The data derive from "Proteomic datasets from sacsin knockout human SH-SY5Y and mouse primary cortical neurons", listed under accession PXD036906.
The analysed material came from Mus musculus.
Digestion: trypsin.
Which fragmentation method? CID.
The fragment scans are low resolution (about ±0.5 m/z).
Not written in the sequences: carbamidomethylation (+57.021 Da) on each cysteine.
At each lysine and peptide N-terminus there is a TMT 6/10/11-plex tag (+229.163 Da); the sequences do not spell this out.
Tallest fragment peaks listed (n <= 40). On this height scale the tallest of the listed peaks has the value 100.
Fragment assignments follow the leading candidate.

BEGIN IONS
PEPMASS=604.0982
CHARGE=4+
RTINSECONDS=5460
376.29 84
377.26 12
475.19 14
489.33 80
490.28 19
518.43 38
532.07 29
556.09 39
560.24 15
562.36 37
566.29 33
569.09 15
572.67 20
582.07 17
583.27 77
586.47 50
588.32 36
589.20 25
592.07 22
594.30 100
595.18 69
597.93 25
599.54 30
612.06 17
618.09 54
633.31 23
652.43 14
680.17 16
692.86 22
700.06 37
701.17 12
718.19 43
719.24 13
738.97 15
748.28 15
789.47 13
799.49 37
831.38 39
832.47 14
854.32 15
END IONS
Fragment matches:
- y1 +K, 376.29
- y2 +W, 562.36
- y3 +A, 633.31
- y4 +D, 748.28
- y7²⁺ +EEL, 560.24
- y8²⁺ +K, 738.97
- y9²⁺ +T, 789.47
- y10³⁺ +H, 572.67
- b9³⁺, 518.43
- y1 13C, 377.26
Peptide: LLQDHTKEELDAWK
How sure: firm, 99%
Other candidates: n/a
Modifications: only the fixed ones
Formula: C101[13C]12H180N23[15N]3O31
Theoretical neutral mass: 2412.3621 Da
Intensity explained: 21%
Bonds covered: 9 of 13
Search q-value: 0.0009
Protein match: von Willebrand factor A domain-containing protein 8 (Vwa8, Q8CC88)
Organism: Mus musculus
Order not fixed by the main ion series: L1-D4